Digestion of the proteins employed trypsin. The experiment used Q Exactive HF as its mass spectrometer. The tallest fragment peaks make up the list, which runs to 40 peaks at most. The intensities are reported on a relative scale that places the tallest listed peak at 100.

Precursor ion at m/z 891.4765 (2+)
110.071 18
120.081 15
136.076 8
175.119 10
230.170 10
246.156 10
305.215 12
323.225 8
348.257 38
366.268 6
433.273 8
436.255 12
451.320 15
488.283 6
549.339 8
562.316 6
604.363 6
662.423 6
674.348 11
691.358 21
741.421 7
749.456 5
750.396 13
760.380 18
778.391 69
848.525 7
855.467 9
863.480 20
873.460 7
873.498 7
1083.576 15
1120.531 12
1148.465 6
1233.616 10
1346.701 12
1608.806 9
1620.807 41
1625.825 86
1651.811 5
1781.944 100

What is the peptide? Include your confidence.
(tmtpro)-MLLSVMEGELEAR
Confidence: 0.99
Other contenders: none

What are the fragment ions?
1781.944 precursor
436.255 b1
1120.531 y10
1346.701 y12
305.215 tag ion
674.348 y6
246.156 y2
1233.616 y11
175.119 y1
549.339 b2
848.525 b5
662.423 b3
488.283 y4
749.456 b4

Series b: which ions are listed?
b1, b2, b3, b4 and b5.

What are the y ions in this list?
y1, y2, y4, y6, y10, y11 and y12.

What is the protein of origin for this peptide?
Cortactin-binding protein 2 (Cttnbp2, Q2IBD4), residues 43 to 55.